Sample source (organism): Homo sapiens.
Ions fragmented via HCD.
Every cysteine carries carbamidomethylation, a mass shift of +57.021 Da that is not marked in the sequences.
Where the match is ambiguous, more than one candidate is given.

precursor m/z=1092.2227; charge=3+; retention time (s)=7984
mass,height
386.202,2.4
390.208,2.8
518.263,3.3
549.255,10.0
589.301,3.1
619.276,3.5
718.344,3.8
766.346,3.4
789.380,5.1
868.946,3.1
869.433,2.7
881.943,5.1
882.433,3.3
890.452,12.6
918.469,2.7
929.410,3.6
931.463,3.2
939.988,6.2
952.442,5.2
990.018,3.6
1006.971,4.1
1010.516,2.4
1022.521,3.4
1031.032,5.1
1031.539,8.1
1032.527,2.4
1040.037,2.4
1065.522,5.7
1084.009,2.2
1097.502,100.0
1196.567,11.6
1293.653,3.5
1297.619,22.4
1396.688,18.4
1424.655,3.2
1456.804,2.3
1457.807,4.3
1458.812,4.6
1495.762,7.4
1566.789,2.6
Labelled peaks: y9+ (1097.502), y11+ (1297.619), y12+ (1396.688), b16++ (890.452), y10+ (1196.567), y9++ (549.255), b19-NH3++ (1031.539), y13+ (1495.762), b17++ (939.988), b9+ (1065.522), b8+ (952.442), b7+ (789.380), b19-H2O++ (1031.032), b16-NH3++ (881.943), b6+ (718.344), y7+ (929.410), y5+ (619.276), b11+ (1293.653), y6+ (766.346), b4+ (518.263), y16-H2O++ (882.433), b17-NH3++ (931.463), b5+ (589.301), y3+ (390.208), y14+ (1566.789), b19++ (1040.037), internal-VTNA (386.202)
Proposed peptides:
* M[+15.9949]KEIAEAYLGK[+43.0058]TVTNAVVTVPAYFNDSQR [near certain]
Mods: oxidation on M1 and carbamylation on K11
Molecular formula: C144H228N38O47S
Explained intensity: 87%
Backbone bonds with an ion: 17 of 28
Protein match: Heat shock cognate 71 kDa protein (HSPA8, P11142)
Position in protein: 127-155
Protein's organism: Homo sapiens
Observed mass: 3273.646 Da
Residues the ladder does not order: M1-I4, G10-K11, T12-N15, P21-A22, N25-D26, S27-R29